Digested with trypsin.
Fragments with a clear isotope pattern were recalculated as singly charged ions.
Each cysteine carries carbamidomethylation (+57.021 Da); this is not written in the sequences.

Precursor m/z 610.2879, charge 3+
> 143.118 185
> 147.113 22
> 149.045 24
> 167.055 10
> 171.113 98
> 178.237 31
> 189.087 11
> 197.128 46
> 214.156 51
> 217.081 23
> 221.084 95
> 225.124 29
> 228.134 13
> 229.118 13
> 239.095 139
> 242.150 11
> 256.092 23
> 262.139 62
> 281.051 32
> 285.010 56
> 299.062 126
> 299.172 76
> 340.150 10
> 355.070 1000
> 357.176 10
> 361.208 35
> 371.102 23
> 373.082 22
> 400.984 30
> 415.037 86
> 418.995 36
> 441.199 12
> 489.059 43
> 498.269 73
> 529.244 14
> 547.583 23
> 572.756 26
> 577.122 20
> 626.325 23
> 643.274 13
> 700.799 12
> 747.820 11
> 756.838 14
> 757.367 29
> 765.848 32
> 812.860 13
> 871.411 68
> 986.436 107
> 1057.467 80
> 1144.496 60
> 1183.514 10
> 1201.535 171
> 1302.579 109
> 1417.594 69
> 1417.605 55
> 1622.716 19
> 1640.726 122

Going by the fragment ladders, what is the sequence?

Converting the precursor at m/z 610.2879 (3+) to neutral mass gives 1827.842 Da.

y fragments, read from the C-terminus, starting with one water and one proton (19.018):
y1 147.113: +128.095 = K
y2 262.139: +115.026 = D
y3 361.208: +99.069 = V
y4 498.269: +137.061 = H
y5 626.325: +128.056 = Q
y6 757.367: +131.042 = M
y7 871.411: +114.044 = N
y8 986.436: +115.025 = D
y9 1057.467: +71.031 = A
y10 1144.496: +87.029 = S
y11 1201.535: +57.039 = G
y12 1302.579: +101.044 = T
y13 1417.605: +115.026 = D
Spacing between the final y ion and MH+: 411.24 = an open gap

Starting from a proton (1.007), the b series reads from the N-terminus:
b2 171.113: +170.106 = a gap that could be A + V, or G + L/I
b3 299.172: +128.059 = Q

Between the cleavages of b 299.172 and y 1417.605, by the precursor mass: 113.08 = L/I

That gives [170.106]QLDTGSADNMQHVDK; these steps do not settle the rest. L is written for L/I.

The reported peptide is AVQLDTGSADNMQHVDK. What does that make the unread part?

Gap 170.106 -> AV (170.106)
Peptide mass: 1827.842 Da (calculated).

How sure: 99%
Peak annotations: 143.118 a(2)+ | 147.113 y(1)+ | 171.113 b(2)+ | 189.087 int DT-CO | 214.156 int QL-CO | 217.081 int DT | 228.134 int VQ | 229.118 int LD | 242.150 int QL | 262.139 y(2)+ | 299.172 b(3)+ | 357.176 int QLD | 361.208 y(3)+ | 498.269 y(4)+ | 529.244 y(9)++ | 572.756 y(10)++ | 626.325 y(5)+ | 643.274 y(12)-NH3++ | 700.799 y(13)-NH3++ | 756.838 y(14)-H2O++ | 757.367 y(6)+ | 765.848 y(14)++ | 871.411 y(7)+ | 986.436 y(8)+ | 1057.467 y(9)+ | 1144.496 y(10)+ | 1183.514 y(11)-H2O+ | 1201.535 y(11)+ | 1302.579 y(12)+ | 1417.605 y(13)+ | 1640.726 y(15)-H2O+